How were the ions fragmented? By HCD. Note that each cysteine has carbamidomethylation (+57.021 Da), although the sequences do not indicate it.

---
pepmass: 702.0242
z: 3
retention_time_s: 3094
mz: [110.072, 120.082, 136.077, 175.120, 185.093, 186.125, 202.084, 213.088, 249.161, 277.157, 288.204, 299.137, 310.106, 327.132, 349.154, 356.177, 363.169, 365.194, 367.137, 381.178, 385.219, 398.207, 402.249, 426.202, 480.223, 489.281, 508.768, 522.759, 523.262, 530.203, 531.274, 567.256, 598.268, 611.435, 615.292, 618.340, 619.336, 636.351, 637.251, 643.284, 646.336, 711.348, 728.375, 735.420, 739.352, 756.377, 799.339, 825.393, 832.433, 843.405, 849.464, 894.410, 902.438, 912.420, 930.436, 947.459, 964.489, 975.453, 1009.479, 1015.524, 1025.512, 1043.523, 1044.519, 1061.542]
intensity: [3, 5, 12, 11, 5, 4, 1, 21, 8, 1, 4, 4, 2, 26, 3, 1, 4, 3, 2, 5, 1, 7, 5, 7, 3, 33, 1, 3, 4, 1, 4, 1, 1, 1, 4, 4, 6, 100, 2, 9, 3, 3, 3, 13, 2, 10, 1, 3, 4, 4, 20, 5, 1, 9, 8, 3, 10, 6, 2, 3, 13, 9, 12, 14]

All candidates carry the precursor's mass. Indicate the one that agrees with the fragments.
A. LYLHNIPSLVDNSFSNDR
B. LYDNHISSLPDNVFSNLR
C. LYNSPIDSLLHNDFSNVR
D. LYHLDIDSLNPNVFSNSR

Candidate B. Count the b and y ions that match: 3 for A, 16 for B, 3 for C and 2 for D.

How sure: very strong, 99%
Labelled peaks: 110.072: Imm-H, 120.082: Imm-F, 136.077: Imm-Y, 175.120: y1, 185.093: PD-CO internal, 202.084: SN internal, 213.088: PD internal, 249.161: a2, 277.157: b2, 288.204: y2, 327.132: PDN internal, 349.154: FSN internal, 365.194: NHI internal, 367.137: DNH internal, 385.219: y3-NH3, 402.249: y3, 426.202: PDNV internal, 480.223: DNHI internal, 489.281: y4, 522.759: y9-NH3²⁺, 530.203: YDNH internal, 531.274: y9²⁺, 615.292: a5, 618.340: y5-H2O, 636.351: y5, 643.284: b5, 728.375: a6, 735.420: y6, 739.352: b6-NH3, 756.377: b6, 825.393: b7-H2O, 832.433: y7-NH3, 843.405: b7, 849.464: y7, 902.438: a8, 912.420: b8-H2O, 930.436: b8, 947.459: y8-NH3, 964.489: y8, 1015.524: a9, 1025.512: b9-H2O, 1043.523: b9, 1044.519: y9-NH3, 1061.542: y9